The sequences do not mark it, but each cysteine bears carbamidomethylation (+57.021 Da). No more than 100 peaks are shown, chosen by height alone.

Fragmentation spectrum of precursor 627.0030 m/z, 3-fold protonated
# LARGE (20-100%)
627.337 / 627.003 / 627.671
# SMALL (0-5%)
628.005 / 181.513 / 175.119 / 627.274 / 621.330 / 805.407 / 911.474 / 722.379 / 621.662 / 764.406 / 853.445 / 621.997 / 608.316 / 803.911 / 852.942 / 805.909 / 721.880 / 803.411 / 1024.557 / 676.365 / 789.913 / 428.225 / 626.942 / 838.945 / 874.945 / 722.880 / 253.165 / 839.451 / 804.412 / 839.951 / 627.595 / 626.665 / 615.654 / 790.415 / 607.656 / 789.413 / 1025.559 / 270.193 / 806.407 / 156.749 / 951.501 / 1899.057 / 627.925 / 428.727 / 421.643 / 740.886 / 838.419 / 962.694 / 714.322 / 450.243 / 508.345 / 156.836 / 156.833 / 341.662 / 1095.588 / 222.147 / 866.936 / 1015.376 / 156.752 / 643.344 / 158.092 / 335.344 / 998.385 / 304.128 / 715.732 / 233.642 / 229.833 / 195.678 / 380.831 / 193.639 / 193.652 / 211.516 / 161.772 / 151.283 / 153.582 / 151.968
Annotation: 175.119 is y1 +R; 608.316 is y5; 764.406 is y7 +GV; 911.474 is y8 +F; 1024.557 is y9 +L; 676.365 is y12 2+ +GNR; 740.886 is y13 2+ +E; 805.407 is y14 2+ +E; 270.193 is b2 +LR; 428.225 is b7 2+; 721.880 is b13 2+; 803.411 is b14 2+ +Y; 852.942 is b15 2+ +V; 158.092 is y1-NH3; 874.945 is y15-NH3 2+; 253.165 is b2-NH3; 341.662 is b6-NH3 2+; 838.419 is b7-NH3; 951.501 is b8-NH3; 621.330 is parent-NH3 3+; 627.003 is parent 3+; 428.727 is b7 2+ M+1; 621.662 is parent-NH3 3+ M+1; 621.997 is parent-NH3 3+ M+2; 627.337 is parent 3+ M+1; 627.671 is parent 3+ M+2; 628.005 is parent 3+ M+3; 722.379 is b13 2+ M+1; 722.880 is b13 2+ M+2; 803.911 is b14 2+ M+1; 804.412 is b14 2+ M+2; 805.909 is y14 2+ M+1; 806.407 is y14 2+ M+2; 853.445 is b15 2+ M+1; 1025.559 is y9 M+1
Putative peptide: LREEGNRLFGVGNYVR (confidence 99%)
Modified residues: none
Formula: C82H131N27O24
Calculated monoisotopic mass: 1877.9860 Da
Precursor error: +0.6 ppm
Matched intensity: 93%
Source protein: RNA-polymerase II-associated protein 3-like C-terminal domain-containing protein (CHLRE_12g556100v5, A0A2K3D5T6)
Location: 1151-1166
Measured neutral mass: 1877.987 Da

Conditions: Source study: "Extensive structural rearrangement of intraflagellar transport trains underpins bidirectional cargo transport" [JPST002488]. In terms of species, the sample is from Chlamydomonas reinhardtii. Conditions of this sample: strain: CC-4422 (dhc1b-3, mt+); genotype: dhc1b-3 temperature-sensitive dynein-2 heavy chain mutant; material: cilia; treatment: 34 °C for 10 hours, in situ DSSO cross-linking; medium: Tris-acetate-phosphate (TAP); extract: DSSO cross-linked peptides, size exclusion chromatography fraction; fraction: SEC B12. Cleaved with trypsin. The mass spectrometer used for acquisition was Orbitrap Eclipse.